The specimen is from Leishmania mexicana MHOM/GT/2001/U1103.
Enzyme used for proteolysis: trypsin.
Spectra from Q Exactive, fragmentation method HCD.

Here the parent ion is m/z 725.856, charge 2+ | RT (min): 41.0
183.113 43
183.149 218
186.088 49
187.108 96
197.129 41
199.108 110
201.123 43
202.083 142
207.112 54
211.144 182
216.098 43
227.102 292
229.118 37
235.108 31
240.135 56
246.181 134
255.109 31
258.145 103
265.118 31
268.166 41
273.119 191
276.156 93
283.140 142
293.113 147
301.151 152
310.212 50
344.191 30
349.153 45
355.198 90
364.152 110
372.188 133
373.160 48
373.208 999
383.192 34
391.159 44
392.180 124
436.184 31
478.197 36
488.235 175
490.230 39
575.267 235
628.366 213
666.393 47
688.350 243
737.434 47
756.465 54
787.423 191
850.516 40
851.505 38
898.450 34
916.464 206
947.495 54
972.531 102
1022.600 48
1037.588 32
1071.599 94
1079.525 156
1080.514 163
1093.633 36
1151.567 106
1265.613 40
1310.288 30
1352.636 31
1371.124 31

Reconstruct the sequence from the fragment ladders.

A precursor at m/z 725.856 with charge 2+ means a neutral mass of 1449.697 Da.

y series (read from the C-terminus; start 19.018, water plus a proton):
y2 276.156: +257.138 = tentatively E + K, or R + T, order unknown
y3 373.208: +97.052 = P
y4 488.235: +115.027 = D
y5 575.267: +87.032 = S
y6 688.350: +113.083 = L/I
y7 787.423: +99.073 = V
y8 916.464: +129.041 = E
y9 1079.525: +163.061 = Y
Delta (MH+ - last y): 371.18 = a gap (residues unknown)

The b-ion series, read from the N-terminus, with a start of 1.007 (one proton):
b2 187.108: +186.101 = tentatively S + V, order unknown
b3 301.151: +114.043 = N
b4 372.188: +71.037 = A

These singly charged ions give only part of the sequence: [gap 186.101]NAYEVLSDP[gap 257.138]. Any L could be I.

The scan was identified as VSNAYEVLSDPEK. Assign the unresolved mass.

VS accounts for the 186.101 gap (calc. 186.100).
EK accounts for the 257.138 gap (calc. 257.138).
Its calculated mass is 1449.699 Da, and the precursor gives 1449.697.

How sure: high
Annotated peaks: 183.113 internal-LS-H2O; 186.088 internal-NA; 187.108 b2; 199.108 internal-PE-CO; 201.123 internal-LS; 202.083 internal-SN; 207.112 internal-AY-CO; 227.102 internal-PE; 229.118 internal-EV; 235.108 internal-AY; 255.109 internal-SNA-H2O; 258.145 y2-H2O; 265.118 internal-YE-CO; 273.119 internal-SNA; 276.156 y2; 283.140 b3-H2O; 293.113 internal-YE; 301.151 b3; 344.191 a4; 349.153 internal-NAY; 355.198 y3-H2O; 364.152 internal-AYE; 372.188 b4; 373.208 y3; 392.180 internal-YEV; 436.184 internal-SNAY; 488.235 y4; 575.267 y5; 688.350 y6; 787.423 y7; 898.450 y8-H2O; 916.464 y8; 1079.525 y9